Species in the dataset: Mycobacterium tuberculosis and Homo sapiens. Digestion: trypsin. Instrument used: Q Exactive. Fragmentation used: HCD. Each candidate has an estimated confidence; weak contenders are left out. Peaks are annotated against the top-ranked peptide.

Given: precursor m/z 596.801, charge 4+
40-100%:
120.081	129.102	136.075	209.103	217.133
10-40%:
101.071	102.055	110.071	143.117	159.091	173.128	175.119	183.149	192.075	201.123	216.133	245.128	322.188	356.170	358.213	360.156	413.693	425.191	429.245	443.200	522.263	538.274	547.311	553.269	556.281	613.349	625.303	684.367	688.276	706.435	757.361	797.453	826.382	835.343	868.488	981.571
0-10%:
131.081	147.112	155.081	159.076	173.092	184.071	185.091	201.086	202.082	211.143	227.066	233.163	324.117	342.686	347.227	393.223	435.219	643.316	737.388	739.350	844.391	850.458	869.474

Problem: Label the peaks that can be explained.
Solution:
347.23	y3
547.31	y5
684.37	y6
342.69	y6++
797.45	y7
868.49	y8
981.57	y9
613.35	y11++
209.10	b2
356.17	b3
443.20	b4
556.28	b5
643.32	b6
757.36	b7
844.39	b8
425.19	b4-H2O
538.27	b5-H2O
625.30	b6-H2O
739.35	b7-H2O
826.38	b8-H2O
413.69	b8-H2O++
131.08	int. SA-CO
159.08	int. SA
173.09	int. AE-CO
173.13	int. SI-CO
184.07	int. SN-H2O
201.09	int. AE
201.12	int. SI
202.08	int. SN
216.13	int. SK
217.13	int. PF-CO
245.13	int. PF
322.19	int. AIH
358.21	int. PFI
360.16	int. DPF
393.22	int. AIHA
429.25	int. PFIA
102.06	Imm-E
110.07	Imm-H
120.08	Imm-F

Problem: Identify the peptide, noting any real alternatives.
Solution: AHFSISNSAEDPFIAIHAESKL
Estimated probability: 99%

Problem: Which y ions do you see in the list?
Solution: y3, y5, y6, y7, y8, y9 and y11.

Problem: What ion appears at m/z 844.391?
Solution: That's b8 at m/z 844.391, in other words the first 8 residues (AHFSISNS), charge 1+.

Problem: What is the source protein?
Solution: Pancreatic alpha-amylase (AMY2A, P04746, Homo sapiens), residues 490 to 511; number of other genes with the same peptide: 2.

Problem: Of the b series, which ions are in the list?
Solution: b2, b3, b4, b5, b6, b7 and b8.